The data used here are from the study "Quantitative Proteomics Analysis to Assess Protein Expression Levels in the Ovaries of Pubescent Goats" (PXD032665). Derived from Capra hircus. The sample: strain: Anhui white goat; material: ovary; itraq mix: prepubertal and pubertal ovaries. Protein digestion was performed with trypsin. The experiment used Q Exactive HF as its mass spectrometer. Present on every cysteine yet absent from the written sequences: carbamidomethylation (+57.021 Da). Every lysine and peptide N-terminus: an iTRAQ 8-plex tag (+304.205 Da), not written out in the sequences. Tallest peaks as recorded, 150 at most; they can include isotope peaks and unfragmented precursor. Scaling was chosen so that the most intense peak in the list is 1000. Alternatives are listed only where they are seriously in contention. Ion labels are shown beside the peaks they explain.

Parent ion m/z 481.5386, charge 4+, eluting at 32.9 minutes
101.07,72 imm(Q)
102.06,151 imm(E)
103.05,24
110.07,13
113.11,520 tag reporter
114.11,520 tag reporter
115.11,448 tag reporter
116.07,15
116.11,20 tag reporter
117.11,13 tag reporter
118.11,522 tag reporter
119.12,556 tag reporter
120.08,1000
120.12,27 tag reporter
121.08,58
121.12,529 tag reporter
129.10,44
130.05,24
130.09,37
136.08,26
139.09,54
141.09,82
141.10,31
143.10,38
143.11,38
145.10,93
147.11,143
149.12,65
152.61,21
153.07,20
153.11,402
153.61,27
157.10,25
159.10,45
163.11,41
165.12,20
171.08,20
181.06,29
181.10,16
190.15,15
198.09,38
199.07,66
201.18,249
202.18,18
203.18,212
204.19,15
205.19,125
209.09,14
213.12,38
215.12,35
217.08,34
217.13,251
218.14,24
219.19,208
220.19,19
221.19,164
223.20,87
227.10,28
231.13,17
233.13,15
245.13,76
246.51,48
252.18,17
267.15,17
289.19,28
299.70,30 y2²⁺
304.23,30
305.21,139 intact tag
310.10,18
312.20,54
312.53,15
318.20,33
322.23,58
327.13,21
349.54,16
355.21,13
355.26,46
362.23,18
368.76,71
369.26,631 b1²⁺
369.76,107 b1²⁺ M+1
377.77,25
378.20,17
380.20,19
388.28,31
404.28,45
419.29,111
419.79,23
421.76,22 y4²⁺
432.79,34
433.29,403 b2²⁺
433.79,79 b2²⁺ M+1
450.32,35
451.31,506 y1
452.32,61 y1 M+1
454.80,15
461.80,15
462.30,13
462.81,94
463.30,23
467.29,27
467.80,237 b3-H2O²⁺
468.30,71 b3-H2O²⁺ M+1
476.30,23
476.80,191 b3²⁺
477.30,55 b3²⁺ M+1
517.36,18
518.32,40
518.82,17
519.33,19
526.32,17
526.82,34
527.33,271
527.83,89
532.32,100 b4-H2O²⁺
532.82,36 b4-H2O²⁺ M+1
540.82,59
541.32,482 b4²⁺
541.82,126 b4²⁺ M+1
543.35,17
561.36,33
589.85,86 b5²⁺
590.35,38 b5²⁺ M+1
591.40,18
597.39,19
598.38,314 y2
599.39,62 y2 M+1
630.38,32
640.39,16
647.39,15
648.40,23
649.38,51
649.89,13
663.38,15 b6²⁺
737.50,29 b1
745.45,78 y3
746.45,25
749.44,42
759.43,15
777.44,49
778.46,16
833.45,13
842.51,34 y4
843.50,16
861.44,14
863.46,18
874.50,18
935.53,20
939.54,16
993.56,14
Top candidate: KQSEPFFK
Reliability: firm
Modifications: only the fixed ones
Calculated monoisotopic mass: 1922.1394 Da
Mass error: -7.3 ppm
Bonds covered: 7 of 7
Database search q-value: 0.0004
Species: Capra hircus